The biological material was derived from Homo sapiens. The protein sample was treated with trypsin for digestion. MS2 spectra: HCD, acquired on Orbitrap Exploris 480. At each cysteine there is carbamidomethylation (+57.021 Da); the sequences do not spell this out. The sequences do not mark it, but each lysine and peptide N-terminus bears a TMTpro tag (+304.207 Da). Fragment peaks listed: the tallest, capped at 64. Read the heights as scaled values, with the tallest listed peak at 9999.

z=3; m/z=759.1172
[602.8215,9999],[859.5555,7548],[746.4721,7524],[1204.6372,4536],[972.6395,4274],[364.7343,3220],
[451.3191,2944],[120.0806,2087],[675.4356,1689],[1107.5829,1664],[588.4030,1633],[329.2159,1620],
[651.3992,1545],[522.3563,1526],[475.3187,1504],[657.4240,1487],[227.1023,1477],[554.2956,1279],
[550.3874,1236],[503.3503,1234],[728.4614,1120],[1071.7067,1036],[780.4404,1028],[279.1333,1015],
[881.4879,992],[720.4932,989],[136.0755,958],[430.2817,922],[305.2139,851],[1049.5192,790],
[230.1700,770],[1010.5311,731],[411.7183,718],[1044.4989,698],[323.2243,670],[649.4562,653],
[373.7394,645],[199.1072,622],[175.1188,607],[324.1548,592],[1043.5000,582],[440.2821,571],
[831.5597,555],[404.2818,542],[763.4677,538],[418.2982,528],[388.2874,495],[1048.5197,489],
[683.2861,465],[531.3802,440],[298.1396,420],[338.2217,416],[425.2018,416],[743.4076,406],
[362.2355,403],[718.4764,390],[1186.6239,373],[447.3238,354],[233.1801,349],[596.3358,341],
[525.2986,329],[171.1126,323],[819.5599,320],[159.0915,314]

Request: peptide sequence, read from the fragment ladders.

Precursor (3+) at m/z 759.1172: neutral mass 2274.330 Da.

y series from the C-terminal end, starting value H2O + H+ (19.018):
y1 451.3191: +432.3013 = K(+304.21)
y2 522.3563: +71.0372 = A
y3 651.3992: +129.0429 = E
y4 780.4404: +129.0412 = E
y5 881.4879: +101.0475 = T
y6 1010.5311: +129.0432 = E
y7 1107.5829: +97.0518 = P
y8 1204.6372: +97.0543 = P
MH+ minus the last y ion: 1070.70 = a stretch that the mass alone does not identify

b ions, from the N-terminus, starting at a proton (1.007):
b1 362.2355: +361.2282 = G with the terminal +304.21
b2 475.3187: +113.0832 = L/I
b3 588.4030: +113.0843 = L/I
b4 675.4356: +87.0326 = S
b5 746.4721: +71.0365 = A
b6 859.5555: +113.0834 = L/I
b7 972.6395: +113.0840 = L/I
b8 1071.7067: +99.0672 = V

The spectrum is assigned to GIISALLVPPETEEAK, calculated mass 2274.333 Da. Telling L from I takes more than these masses.

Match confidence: 0.99
Interpreted peaks: {"451.3191": "y1", "522.3563": "y2", "651.3992": "y3", "780.4404": "y4", "881.4879": "y5", "1010.5311": "y6", "1107.5829": "y7", "554.2956": "y7²⁺", "1204.6372": "y8", "602.8215": "y8²⁺", "362.2355": "b1", "475.3187": "b2", "588.4030": "b3", "675.4356": "b4", "746.4721": "b5", "859.5555": "b6", "972.6395": "b7", "1071.7067": "b8", "1186.6239": "y8-H2O", "657.4240": "b4-H2O", "728.4614": "b5-H2O", "447.3238": "a2", "718.4764": "a5", "831.5597": "a6", "199.1072": "internal PE-CO", "227.1023": "internal PE", "324.1548": "internal PPE", "425.2018": "internal PPET", "683.2861": "internal PPETEE", "305.2139": "cleaved tag"}